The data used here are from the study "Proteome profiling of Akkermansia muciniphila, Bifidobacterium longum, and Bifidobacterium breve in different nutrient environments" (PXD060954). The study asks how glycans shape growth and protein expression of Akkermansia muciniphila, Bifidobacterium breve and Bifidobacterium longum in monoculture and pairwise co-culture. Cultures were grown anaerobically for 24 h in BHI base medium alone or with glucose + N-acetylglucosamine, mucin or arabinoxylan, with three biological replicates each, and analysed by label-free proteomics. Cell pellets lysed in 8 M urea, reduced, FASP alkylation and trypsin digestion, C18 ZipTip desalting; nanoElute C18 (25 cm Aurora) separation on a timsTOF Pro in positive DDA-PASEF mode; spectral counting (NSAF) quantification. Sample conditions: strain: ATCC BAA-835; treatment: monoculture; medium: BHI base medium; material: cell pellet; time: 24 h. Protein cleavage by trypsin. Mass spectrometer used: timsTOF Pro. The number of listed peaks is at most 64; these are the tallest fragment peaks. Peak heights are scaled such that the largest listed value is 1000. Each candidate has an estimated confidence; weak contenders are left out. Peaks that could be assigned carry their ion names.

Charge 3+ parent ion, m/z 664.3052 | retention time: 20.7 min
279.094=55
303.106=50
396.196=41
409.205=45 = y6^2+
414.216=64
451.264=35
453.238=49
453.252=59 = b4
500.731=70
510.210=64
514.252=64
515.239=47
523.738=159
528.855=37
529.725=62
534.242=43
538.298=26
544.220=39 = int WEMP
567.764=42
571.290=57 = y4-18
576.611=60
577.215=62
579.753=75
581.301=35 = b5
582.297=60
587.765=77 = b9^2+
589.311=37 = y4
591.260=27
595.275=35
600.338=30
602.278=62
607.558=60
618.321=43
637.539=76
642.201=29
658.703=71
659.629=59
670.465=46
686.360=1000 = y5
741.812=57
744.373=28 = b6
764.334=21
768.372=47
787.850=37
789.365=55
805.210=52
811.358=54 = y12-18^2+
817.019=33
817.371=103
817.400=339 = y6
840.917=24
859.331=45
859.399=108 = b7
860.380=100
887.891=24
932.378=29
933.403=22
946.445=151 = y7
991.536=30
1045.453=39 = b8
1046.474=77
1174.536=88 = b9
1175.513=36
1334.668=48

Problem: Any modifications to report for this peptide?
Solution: The answer is no.

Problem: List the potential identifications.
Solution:
1) TLHTQYDWEMPEWVR 0.99